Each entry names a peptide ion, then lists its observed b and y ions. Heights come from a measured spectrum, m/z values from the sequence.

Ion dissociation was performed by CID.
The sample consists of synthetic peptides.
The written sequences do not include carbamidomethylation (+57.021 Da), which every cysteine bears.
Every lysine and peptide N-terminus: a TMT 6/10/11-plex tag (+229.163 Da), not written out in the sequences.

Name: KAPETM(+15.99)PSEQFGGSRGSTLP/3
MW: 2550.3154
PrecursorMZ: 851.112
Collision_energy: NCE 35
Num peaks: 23
442.784 50 b4++
493.308 50 b5++
566.825 75 b6++
587.428 25 b1
630.357 12 y6
658.465 38 b2
710.347 25 y14++
717.389 25 y7
723.389 50 b9++
755.518 75 b3
774.410 12 y8
787.418 75 b10++
831.432 100 y9
884.561 12 b4
889.463 12 b12++
978.500 63 y10
985.608 12 b5
1106.559 38 y11
1132.644 38 b6
1162.091 38 b18++
1218.633 75 b19++
1235.601 12 y12
1419.686 63 y14

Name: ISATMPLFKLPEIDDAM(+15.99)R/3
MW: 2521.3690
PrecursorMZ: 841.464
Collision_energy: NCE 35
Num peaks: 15
343.254 10 b1
393.191 10 y3
508.218 10 y4
602.371 10 b4
716.887 20 y10++
724.441 60 b9++
733.412 20 b5
780.983 100 b10++
894.031 20 b12++
895.490 20 y13++
962.425 20 y8
1008.086 60 b14++
1011.534 10 y15++
1065.600 100 b15++
1090.617 20 b8

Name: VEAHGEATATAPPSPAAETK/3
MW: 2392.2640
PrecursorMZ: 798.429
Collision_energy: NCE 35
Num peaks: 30
423.250 2 y6++
426.724 3 b6++
458.281 2 b2
462.243 7 b7++
477.323 3 y2
512.767 7 b8++
515.293 2 y8++
548.285 8 b9++
563.819 100 y9++
598.809 9 b10++
599.337 10 y10++
606.366 2 y3
634.328 34 b11++
649.861 1 y11++
666.377 3 b4
677.403 2 y4
682.854 6 b12++
774.896 4 b14++
845.493 9 y6
894.460 1 b17++
923.478 1 b7
932.525 3 y7
958.981 2 b18++
1029.578 9 y8
1095.563 1 b9
1126.631 82 y9
1196.611 1 b10
1197.668 3 y10
1267.648 29 b11
1298.715 2 y11

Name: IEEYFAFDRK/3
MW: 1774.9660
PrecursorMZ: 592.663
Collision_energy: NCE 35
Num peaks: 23
266.692 100 y2++
324.206 3 y3++
343.254 12 b1
376.276 30 y1
397.740 7 y4++
433.258 9 y5++
472.297 23 b2
506.793 8 y6++
532.377 11 y2
588.324 18 y7++
601.339 37 b3
647.404 3 y3
652.845 34 y8++
700.856 14 b9++
717.367 52 y9++
764.403 37 b4
794.472 3 y4
865.509 3 y5
911.471 21 b5
982.508 23 b6
1012.578 2 y6
1129.577 4 b7
1244.604 33 b8

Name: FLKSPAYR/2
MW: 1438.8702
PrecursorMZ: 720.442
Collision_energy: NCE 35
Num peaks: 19
338.182 8 y2
377.239 55 b1
409.219 2 y3
467.810 16 b4++
475.785 12 y6++
490.323 29 b2
506.272 45 y4
516.336 2 b5++
532.327 24 y7++
551.855 62 b6++
593.304 60 y5
633.387 79 b7++
847.581 55 b3
934.613 44 b4
950.562 54 y6
1031.665 2 b5
1063.646 63 y7
1102.703 22 b6
1265.766 100 b7

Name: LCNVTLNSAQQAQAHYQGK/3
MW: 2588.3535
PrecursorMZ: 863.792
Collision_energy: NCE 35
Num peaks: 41
343.254 9 b1
362.713 3 y4++
376.276 27 y1
431.243 27 y5++
433.297 40 y2
466.761 9 y6++
503.285 16 b2
530.790 6 y7++
561.356 64 y3
617.328 18 b3
630.338 9 y9++
716.396 33 b4
724.419 100 y4
729.886 16 y11++
773.402 19 y12++
817.444 37 b5
830.424 7 y13++
886.966 6 y14++
930.528 40 b6
932.515 45 y6
933.478 73 b15++
937.490 16 y15++
987.024 13 y16++
1015.010 25 b16++
1044.045 16 y17++
1044.571 48 b7
1060.574 27 y7
1079.039 51 b17++
1107.550 19 b18++
1124.061 4 y18++
1131.603 40 b8
1202.640 24 b9
1259.669 9 y9
1330.699 21 b10
1387.728 4 y10
1458.757 12 b11
1529.794 10 b12
1545.797 1 y12
1657.853 9 b13
1659.840 3 y13
1728.890 13 b14

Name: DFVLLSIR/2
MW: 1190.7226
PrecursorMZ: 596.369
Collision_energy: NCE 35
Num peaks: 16
175.119 18 y1
244.663 1 y4++
288.203 4 y2
301.205 1 y5++
345.197 54 b1
375.235 10 y3
488.319 17 y4
492.266 57 b2
591.334 6 b3
601.403 10 y5
700.472 20 y6
704.418 100 b4
817.502 59 b5
847.540 82 y7
904.534 70 b6
1017.618 13 b7

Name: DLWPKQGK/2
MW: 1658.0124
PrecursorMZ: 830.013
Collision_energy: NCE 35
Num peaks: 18
345.197 19 b1
376.276 29 y1
433.297 7 y2
458.281 21 b2
508.337 36 y5++
561.356 7 y3
601.377 24 y6++
613.869 5 b6++
642.379 5 b7++
644.361 45 b3
657.919 100 y7++
918.614 5 y4
1015.666 79 y5
1098.671 5 b5
1201.746 19 y6
1226.730 5 b6
1283.751 5 b7
1314.830 12 y7

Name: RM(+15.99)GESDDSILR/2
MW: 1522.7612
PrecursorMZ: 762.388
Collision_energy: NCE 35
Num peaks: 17
288.203 2 y2
386.271 10 b1
488.319 100 y4
518.732 2 b7++
590.328 3 b3
603.346 83 y5
618.790 2 b9++
675.332 8 b10++
718.373 7 y6
719.371 12 b4
805.405 18 y7
806.403 7 b5
921.430 43 b6
991.469 7 y9
1036.457 52 b7
1138.505 7 y10
1349.657 10 b10

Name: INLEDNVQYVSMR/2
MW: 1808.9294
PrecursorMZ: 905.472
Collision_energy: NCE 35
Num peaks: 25
343.254 28 b1
393.191 3 y3
457.297 22 b2
492.260 9 y4
556.264 3 y9++
570.381 12 b3
655.323 9 y5
677.327 3 y11++
699.424 25 b4
734.348 6 y12++
783.382 12 y6
814.451 97 b5
882.450 28 y7
928.494 12 b6
996.493 100 y8
1027.562 22 b7
1111.520 25 y9
1155.621 22 b8
1240.563 19 y10
1318.684 16 b9
1353.647 12 y11
1417.752 9 b10
1467.690 38 y12
1504.785 3 b11
1635.825 9 b12

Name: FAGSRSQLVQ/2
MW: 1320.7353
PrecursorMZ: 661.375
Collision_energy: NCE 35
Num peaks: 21
246.145 3 y2
374.719 3 b5++
377.239 11 b1
409.230 6 y7++
418.235 3 b6++
448.276 7 b2
482.264 7 b7++
505.297 2 b3
538.806 44 b8++
574.320 30 y5
588.340 100 b9++
592.329 4 b4
730.421 1 y6
748.430 3 b5
817.453 2 y7
835.462 2 b6
874.474 11 y8
945.511 23 y9
963.521 3 b7
1076.605 9 b8
1175.673 12 b9